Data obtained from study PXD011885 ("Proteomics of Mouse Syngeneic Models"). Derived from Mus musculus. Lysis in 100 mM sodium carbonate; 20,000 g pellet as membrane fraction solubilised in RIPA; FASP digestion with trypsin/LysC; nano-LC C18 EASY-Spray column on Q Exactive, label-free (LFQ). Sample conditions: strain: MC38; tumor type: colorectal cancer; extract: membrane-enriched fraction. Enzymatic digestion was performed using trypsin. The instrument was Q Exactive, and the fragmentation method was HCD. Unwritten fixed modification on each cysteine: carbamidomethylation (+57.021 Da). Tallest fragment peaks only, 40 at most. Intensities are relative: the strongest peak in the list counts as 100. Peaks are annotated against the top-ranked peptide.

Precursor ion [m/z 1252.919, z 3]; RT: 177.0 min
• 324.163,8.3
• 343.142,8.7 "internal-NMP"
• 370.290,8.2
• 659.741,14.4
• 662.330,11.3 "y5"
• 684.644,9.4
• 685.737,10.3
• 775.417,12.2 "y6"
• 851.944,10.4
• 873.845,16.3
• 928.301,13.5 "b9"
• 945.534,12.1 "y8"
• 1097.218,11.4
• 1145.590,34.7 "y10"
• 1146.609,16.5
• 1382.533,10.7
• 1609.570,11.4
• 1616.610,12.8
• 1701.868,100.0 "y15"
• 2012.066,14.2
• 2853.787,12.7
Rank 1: CPDGGDNPDSSNTALNMPVIPMNTIAEAVIEMINR [low]
Neutral mass: 3755.735 Da